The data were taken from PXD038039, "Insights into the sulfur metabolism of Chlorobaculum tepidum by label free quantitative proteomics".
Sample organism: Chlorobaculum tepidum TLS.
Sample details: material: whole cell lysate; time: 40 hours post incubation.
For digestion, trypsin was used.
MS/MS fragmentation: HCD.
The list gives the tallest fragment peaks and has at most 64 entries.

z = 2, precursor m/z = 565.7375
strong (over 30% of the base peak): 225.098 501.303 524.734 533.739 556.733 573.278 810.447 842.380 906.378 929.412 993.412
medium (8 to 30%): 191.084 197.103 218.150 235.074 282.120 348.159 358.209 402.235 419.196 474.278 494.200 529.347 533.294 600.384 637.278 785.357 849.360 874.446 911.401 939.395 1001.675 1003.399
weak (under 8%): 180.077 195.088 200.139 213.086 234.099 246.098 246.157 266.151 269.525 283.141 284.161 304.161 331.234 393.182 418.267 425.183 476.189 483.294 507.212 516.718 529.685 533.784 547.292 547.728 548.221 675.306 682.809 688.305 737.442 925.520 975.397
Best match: HSGPDWM[Oxidation]ER, 0.99
Chemical formula: C47H67N15O16S | Monoisotopic mass: 1129.4611 Da | Precursor error: -0.6 ppm | Intensity explained: 52% | Bond coverage: 5 of 8 | From protein: Oxidoreductase, FAD-binding (CT1139, Q8KDB5) | Protein positions: 1139-1147 | Order taken from the database: P4-D5, W6-M7, E8-R9
Matched peaks:
304.161  y2
637.278  y4
849.360  y6
425.183  y6^2
906.378  y7
993.412  y8
225.098  b2
282.120  b3
494.200  b5
573.278  y4-CH4SO
688.305  y5-CH4SO
785.357  y6-CH4SO
393.182  y6-CH4SO^2
842.380  y7-CH4SO
929.412  y8-CH4SO
975.397  y8-H2O
476.189  b5-H2O
197.103  a2
533.739  p-CH4SO^2
556.733  p-H2O^2